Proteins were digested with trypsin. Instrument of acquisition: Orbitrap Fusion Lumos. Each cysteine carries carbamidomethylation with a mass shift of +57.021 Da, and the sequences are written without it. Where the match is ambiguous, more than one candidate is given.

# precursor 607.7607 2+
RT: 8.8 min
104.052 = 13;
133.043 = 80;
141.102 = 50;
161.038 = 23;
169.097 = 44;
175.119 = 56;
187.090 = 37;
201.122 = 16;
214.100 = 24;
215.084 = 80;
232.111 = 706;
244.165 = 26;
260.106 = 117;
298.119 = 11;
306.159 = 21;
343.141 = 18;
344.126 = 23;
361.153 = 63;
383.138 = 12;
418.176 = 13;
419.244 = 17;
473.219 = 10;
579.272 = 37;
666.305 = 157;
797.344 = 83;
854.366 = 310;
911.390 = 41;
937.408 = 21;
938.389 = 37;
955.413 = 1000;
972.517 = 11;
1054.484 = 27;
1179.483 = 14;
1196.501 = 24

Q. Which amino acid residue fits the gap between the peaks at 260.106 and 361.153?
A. The step is 101.047; threonine (T) has residue mass 101.048 and matches it.

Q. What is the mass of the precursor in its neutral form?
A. With 1.00728 as the proton mass, (m/z − 1.00728) × 2 = 1213.507 Da.

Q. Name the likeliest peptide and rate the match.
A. CVTGMSCLMR
Est. probability: 0.99

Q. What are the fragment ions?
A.
* 175.119 = y1
* 306.159 = y2
* 419.244 = y3
* 579.272 = y4
* 666.305 = y5
* 797.344 = y6
* 854.366 = y7
* 955.413 = y8
* 1054.484 = y9
* 260.106 = b2
* 361.153 = b3
* 418.176 = b4
* 937.408 = y8-18
* 938.389 = y8-17
* 343.141 = b3-18
* 133.043 = a1
* 232.111 = a2
* 201.122 = VT internal
* 104.052 = imm M

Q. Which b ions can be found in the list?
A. b2, b3 and b4.

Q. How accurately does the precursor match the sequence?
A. The error is -0.6 ppm, given a calculated m/z of 607.7611.

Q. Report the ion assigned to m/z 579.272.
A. m/z 579.272 is y4: the last 4 residues (CLMR), charge 1+.